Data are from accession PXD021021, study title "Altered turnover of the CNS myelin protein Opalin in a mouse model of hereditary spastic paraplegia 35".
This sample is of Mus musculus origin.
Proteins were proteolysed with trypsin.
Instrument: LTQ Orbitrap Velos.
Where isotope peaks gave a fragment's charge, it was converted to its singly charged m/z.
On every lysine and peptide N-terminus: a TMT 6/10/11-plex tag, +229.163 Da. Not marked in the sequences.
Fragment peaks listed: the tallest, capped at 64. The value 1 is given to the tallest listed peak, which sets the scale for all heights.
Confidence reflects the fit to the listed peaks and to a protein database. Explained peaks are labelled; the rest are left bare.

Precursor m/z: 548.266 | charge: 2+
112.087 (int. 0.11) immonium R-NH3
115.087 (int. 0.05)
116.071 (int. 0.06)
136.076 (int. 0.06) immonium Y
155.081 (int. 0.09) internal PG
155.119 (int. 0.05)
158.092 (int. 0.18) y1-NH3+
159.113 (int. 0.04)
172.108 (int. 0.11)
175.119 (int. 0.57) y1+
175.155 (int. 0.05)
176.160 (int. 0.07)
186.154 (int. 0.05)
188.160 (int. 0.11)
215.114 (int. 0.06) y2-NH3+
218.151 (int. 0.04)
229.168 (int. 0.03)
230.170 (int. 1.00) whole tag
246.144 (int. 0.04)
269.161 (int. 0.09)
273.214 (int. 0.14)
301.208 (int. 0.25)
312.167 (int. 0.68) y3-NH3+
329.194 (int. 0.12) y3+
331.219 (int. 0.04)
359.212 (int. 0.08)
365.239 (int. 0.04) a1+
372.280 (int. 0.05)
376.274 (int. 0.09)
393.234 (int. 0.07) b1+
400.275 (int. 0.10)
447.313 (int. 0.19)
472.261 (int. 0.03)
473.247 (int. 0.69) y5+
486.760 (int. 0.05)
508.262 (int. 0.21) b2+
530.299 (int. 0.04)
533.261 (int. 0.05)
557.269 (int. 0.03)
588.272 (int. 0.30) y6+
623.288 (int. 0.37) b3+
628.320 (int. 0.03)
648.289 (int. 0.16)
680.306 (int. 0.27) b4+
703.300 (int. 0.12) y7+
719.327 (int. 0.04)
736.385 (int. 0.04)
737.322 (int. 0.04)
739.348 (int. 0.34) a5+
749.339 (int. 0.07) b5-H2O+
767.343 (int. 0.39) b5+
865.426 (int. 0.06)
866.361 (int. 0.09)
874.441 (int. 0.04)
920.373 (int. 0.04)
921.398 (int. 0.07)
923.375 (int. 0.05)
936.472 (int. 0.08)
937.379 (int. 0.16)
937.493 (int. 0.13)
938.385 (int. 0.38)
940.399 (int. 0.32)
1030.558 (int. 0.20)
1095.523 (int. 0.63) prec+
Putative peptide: YN[Deamidated]DGSPGR - 0.99
PTMs: deamidation on N2
Cleavages seen: 6 of 7
Source protein: Choline transporter-like protein 1 (Slc44a1, Q6X893)
Protein positions: 606-613
Observed mass: 1094.517 Da